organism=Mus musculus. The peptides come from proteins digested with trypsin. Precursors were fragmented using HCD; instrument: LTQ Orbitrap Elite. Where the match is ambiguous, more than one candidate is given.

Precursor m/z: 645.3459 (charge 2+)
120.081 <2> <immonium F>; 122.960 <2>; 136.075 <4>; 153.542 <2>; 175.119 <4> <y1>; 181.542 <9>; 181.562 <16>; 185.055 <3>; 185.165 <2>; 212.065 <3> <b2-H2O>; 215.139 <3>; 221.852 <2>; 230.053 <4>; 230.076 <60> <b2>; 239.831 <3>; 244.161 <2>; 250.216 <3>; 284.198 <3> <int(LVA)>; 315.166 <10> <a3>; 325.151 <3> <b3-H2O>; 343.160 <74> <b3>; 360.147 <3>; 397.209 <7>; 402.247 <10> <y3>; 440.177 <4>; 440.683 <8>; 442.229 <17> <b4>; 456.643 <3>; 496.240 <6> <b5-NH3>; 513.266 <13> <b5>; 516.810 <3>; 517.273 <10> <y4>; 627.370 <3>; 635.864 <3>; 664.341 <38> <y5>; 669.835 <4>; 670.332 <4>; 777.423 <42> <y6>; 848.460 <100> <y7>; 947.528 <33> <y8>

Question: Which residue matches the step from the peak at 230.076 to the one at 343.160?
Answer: Subtraction gives 113.084, which matches the residue mass of leucine or isoleucine (L/I) (113.084).

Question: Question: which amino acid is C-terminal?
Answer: Residue: arginine (R).

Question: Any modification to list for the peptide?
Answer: Modifications to report: none.

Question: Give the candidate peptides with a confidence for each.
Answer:
1) DNLVAIFDINR	0.99

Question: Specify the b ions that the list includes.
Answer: b2, b3, b4 and b5.

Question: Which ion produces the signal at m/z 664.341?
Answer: What appears at m/z 664.341 is y5, namely the last 5 residues (FDINR), charge 1+.